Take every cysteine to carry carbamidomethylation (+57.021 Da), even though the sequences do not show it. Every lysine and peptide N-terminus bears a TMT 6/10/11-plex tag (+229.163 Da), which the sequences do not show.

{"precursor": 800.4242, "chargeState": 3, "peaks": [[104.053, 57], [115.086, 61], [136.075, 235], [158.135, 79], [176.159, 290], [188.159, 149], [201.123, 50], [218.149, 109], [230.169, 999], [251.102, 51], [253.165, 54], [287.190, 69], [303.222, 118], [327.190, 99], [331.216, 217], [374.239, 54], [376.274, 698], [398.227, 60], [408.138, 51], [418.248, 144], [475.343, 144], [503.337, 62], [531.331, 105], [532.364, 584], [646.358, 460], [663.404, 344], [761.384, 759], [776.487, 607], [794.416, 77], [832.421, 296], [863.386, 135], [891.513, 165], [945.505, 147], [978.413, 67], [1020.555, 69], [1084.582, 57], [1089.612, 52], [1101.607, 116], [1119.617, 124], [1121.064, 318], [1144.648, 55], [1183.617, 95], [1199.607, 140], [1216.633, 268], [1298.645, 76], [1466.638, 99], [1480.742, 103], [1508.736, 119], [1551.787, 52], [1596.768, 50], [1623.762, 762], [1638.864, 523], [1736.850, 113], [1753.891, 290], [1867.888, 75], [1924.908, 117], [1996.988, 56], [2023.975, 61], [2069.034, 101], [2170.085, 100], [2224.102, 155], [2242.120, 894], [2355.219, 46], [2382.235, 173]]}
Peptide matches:
#1 TSIDDALRDYEDLMGVK, 99%
PTMs: only the fixed ones
Calculated monoisotopic mass: 2398.2456 Da
Precursor mass error: +2.2 ppm
Explained intensity: 73%
Protein match: Lamin (NEMVEDRAFT_v1g170348, A7SGD1)
Location: 362-378
Taxon: Nematostella vectensis
Measured neutral mass: 2398.251 Da
Residues whose order the peaks leave open: none
Marked peaks: y1+ = 376.274; y2+ = 475.343; y3+ = 532.364; y4+ = 663.404; y5+ = 776.487; y6+ = 891.513; y7+ = 1020.555; y8+ = 1183.617; y9+ = 1298.645; y12+ = 1638.864; y13+ = 1753.891; y16+ = 2069.034; b1+ = 331.216; b2+ = 418.248; b3+ = 531.331; b4+ = 646.358; b5+ = 761.384; b6+ = 832.421; b7+ = 945.505; b8+ = 1101.607; b9+ = 1216.633; b11+ = 1508.736; b12+ = 1623.762; b13+ = 1736.850; b14+ = 1867.888; b15+ = 1924.908; b16+ = 2023.975; b8-NH3+ = 1084.582; b9-NH3+ = 1199.607; a1+ = 303.222; a3+ = 503.337; a11+ = 1480.742; precursor-H2O+++ = 794.416; internal SI = 201.123; internal DYE = 408.138; immonium M = 104.053; immonium Y = 136.075; whole tag = 230.169

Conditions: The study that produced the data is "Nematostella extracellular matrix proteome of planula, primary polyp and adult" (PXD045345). In terms of species, the sample is from Nematostella vectensis. Digestion was done with trypsin. The data come from Q Exactive.